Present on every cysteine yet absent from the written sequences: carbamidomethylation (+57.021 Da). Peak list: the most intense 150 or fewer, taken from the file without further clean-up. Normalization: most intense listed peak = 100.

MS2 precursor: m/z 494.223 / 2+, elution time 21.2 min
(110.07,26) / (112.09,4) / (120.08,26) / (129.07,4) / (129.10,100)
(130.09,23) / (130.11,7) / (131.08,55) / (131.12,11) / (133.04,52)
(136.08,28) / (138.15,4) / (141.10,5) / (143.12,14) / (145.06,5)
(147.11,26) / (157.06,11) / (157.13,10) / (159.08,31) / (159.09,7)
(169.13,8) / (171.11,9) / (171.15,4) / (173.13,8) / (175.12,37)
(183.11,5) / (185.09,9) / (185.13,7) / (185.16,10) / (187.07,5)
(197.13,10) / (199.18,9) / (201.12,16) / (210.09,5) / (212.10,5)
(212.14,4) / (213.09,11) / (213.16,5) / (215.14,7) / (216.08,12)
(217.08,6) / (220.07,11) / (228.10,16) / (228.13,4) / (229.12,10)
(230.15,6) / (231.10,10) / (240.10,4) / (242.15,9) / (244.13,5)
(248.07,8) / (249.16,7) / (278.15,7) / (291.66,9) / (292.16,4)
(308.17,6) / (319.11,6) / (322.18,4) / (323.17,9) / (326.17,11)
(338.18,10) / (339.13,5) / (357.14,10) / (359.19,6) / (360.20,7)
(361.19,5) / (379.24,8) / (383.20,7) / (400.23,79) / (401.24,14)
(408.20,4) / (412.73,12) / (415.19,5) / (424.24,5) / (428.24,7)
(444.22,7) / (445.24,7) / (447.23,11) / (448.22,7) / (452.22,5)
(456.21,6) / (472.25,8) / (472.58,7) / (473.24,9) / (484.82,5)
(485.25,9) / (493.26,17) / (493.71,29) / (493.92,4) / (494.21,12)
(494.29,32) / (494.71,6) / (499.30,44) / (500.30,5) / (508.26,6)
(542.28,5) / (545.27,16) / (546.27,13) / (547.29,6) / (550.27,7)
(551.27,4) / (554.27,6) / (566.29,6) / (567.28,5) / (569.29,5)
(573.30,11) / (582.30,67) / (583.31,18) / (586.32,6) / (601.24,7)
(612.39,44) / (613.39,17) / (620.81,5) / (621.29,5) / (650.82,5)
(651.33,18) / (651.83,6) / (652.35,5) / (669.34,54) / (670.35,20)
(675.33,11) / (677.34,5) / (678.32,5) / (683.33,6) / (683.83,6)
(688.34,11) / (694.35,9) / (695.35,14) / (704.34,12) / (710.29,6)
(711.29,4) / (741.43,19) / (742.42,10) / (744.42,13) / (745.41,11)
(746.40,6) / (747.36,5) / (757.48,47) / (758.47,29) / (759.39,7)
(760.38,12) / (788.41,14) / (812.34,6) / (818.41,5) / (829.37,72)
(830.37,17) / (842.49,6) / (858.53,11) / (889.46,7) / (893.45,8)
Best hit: SACSPYFR
P(correct): 0.98
Modifications: only the fixed ones
Share of listed intensity explained: 28%
Cleavages seen: 6 of 7
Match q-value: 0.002
Measured neutral mass: 986.431 Da
Peptide ends: one end was not made by the enzyme
Assignments: 829.37 y6+, 582.30 y4+, 131.08 a2+, 669.34 y5+, 133.04 C(cam) immonium, 175.12 y1+, 159.08 b2+, 136.08 Y immonium, 120.08 F immonium, 670.35 y5+ isotope, 651.33 y5-H2O+, 583.31 y4+ isotope, 830.37 y6+ isotope, 326.17 y5-H2O++, 485.25 y3+, 291.66 y4++, 812.34 y6-NH3+, 319.11 b3+, 415.19 y6++, 322.18 y2+, 112.09 R-NH3 immonium, 292.16 y4++ isotope

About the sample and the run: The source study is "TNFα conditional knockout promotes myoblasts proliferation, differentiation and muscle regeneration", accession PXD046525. The origin of the sample is Mus musculus. Sample conditions: material: primary myoblasts; genotype: floxed control (Tnf flox); time: 2 days differentiation; extract: cytoplasmic protein fraction. The sample was digested using trypsin. Spectra from Orbitrap Exploris 480, fragmentation method HCD.